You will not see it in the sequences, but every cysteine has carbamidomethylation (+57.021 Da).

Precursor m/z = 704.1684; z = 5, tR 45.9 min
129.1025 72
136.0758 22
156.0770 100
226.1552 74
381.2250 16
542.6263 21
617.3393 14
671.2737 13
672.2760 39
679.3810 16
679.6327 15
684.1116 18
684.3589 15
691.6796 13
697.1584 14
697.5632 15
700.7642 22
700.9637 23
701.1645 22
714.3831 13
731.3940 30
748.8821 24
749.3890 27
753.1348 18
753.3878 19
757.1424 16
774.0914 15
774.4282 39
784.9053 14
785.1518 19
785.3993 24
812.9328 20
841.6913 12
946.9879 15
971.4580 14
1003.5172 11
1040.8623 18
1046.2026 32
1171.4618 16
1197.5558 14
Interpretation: DEWRPAERVTQKKPKDNLKPEGEFEQPKH (90%)
Formula: C155H242N46O48 | Calculated monoisotopic mass: 3515.7910 Da | Precursor mass error: +4.2 ppm | Share of listed intensity explained: 48% | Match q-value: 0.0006 | Species: Trichoplusia ni | Observed mass: 3515.806 Da
Annotation:
129.1025 72 unassigned
136.0758 22 unassigned
156.0770 100 y1
226.1552 74 unassigned
381.2250 16 y3
542.6263 21 unassigned
617.3393 14 b15³⁺
671.2737 13 unassigned
672.2760 39 unassigned
679.3810 16 unassigned
679.6327 15 unassigned
684.1116 18 unassigned
684.3589 15 unassigned
691.6796 13 unassigned
697.1584 14 unassigned
697.5632 15 unassigned
700.7642 22 prec-NH3⁵⁺
700.9637 23 prec-NH3⁵⁺+i
701.1645 22 prec-NH3⁵⁺+2i
714.3831 13 unassigned
731.3940 30 b18³⁺
748.8821 24 b12²⁺
749.3890 27 b12²⁺+i
753.1348 18 unassigned
753.3878 19 unassigned
757.1424 16 unassigned
774.0914 15 b19³⁺
774.4282 39 b19³⁺+i
784.9053 14 unassigned
785.1518 19 unassigned
785.3993 24 y6
812.9328 20 b13²⁺
841.6913 12 unassigned
946.9879 15 y16²⁺
971.4580 14 y8
1003.5172 11 b25³⁺
1040.8623 18 unassigned
1046.2026 32 b26³⁺
1171.4618 16 unassigned
1197.5558 14 y10

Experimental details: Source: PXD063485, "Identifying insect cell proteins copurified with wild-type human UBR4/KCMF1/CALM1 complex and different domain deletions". Sample origin: Trichoplusia ni. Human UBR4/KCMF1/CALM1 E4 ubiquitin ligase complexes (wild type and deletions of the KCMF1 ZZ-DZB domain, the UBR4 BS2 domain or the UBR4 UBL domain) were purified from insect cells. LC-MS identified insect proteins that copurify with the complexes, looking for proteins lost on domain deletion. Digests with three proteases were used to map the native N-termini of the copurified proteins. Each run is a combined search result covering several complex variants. Sample details: strain: High Five cells; material: purified recombinant human UBR4/KCMF1/CALM1 complex with copurified insect proteins; extract: HisTrap affinity and size-exclusion purification. Proteolytic enzyme: Asp-N. Instrument: Orbitrap Exploris 480; fragmentation: HCD.